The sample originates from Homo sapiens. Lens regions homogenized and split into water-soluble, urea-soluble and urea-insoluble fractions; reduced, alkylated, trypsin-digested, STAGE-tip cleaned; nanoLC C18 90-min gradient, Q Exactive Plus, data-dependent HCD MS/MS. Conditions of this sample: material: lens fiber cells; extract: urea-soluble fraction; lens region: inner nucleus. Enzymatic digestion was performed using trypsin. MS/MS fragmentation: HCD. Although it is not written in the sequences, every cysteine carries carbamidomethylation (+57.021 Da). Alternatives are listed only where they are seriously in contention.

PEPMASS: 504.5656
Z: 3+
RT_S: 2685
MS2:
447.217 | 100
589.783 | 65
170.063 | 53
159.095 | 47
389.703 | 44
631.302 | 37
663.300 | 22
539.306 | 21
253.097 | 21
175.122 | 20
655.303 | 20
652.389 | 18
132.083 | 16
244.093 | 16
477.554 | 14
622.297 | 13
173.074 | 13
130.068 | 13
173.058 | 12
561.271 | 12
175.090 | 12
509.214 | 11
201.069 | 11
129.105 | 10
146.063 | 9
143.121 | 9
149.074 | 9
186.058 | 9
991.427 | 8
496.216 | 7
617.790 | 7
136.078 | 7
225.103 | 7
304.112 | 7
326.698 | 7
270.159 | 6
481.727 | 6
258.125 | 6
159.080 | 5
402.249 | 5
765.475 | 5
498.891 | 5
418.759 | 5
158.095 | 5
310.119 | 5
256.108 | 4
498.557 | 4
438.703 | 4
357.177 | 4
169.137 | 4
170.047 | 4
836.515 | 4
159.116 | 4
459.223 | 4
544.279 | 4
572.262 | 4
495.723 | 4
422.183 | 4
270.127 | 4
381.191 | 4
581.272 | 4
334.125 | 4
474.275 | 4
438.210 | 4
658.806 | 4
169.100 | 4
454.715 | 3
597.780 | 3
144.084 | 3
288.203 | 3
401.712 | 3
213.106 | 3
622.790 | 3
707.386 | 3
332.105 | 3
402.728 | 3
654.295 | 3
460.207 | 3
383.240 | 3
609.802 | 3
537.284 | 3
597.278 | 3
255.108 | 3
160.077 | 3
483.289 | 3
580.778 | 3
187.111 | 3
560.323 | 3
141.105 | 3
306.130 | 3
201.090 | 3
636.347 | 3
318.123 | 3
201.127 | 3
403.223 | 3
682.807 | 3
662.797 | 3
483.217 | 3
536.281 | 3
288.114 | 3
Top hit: WM[Oxidation]GLN[Deamidated]DRLSSCR
Reliability: 80%
Next best: W[Oxidation]MGLN[Deamidated]DRLSSCR (confidence 15%)
Same sequence; the site is what is uncertain.
Source protein: Gamma-crystallin S (CRYGS, P22914) | Protein positions: 73-84
Fragment annotation, taking the likeliest candidate: 255.108 = y4++, 306.130 = a2, 318.123 = y2-NH3, 334.125 = b2, 381.191 = y6-NH3++, 389.703 = y6++, 422.183 = y3, 438.210 = y7-H2O++, 438.703 = y7-NH3++, 447.217 = y7++, 495.723 = y8-H2O++, 496.216 = y8-NH3++, 498.557 = parent-H2O+++, 498.891 = parent-NH3+++, 509.214 = y4, 561.271 = y9++, 580.778 = y10-H2O++, 581.272 = y10-NH3++, 589.783 = y10++, 622.297 = y5, 631.302 = y11-CH4SO++, 654.295 = y11-H2O++, 663.300 = y11++, 991.427 = y8-NH3